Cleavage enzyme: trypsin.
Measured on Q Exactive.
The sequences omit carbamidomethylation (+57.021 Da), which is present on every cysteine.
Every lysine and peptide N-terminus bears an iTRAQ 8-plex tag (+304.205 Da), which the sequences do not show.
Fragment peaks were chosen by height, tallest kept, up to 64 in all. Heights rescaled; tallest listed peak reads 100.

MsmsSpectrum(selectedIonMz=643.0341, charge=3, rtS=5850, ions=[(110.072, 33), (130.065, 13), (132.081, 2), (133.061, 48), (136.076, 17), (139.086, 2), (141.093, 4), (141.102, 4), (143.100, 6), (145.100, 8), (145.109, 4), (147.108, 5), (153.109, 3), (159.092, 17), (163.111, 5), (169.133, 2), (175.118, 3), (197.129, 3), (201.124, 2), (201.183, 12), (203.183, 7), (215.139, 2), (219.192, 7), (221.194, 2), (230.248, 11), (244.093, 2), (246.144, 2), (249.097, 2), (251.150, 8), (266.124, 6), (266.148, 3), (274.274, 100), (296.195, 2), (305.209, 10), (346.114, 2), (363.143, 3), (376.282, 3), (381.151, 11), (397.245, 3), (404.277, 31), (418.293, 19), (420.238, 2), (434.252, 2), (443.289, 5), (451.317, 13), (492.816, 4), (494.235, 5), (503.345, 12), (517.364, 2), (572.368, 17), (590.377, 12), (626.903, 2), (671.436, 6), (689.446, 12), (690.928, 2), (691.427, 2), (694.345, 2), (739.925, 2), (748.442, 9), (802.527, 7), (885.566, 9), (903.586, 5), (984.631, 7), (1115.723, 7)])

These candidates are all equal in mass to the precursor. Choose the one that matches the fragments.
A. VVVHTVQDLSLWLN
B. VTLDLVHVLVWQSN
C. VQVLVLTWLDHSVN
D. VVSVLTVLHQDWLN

D, i.e. VVSVLTVLHQDWLN.

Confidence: very high
Assignments:
imm H	110.072
y(1)	133.061
imm W	159.092
internal LT-H2O	197.129
internal TV	201.124
internal LT	215.139
internal QD	244.093
y(2)	246.144
internal LH	251.150
internal HQ	266.124
whole tag	305.209
a(1)	376.282
internal HQD	381.151
b(1)	404.277
internal LHQD	494.235
b(2)	503.345
b(3)-H2O	572.368
b(3)	590.377
b(9)++	626.903
b(4)-H2O	671.436
b(4)	689.446
b(10)++	690.928
b(10)++ isotope	691.427
b(11)-NH3++	739.925
b(11)++	748.442
b(5)	802.527
b(6)-H2O	885.566
b(6)	903.586
b(7)-H2O	984.631
b(8)	1115.723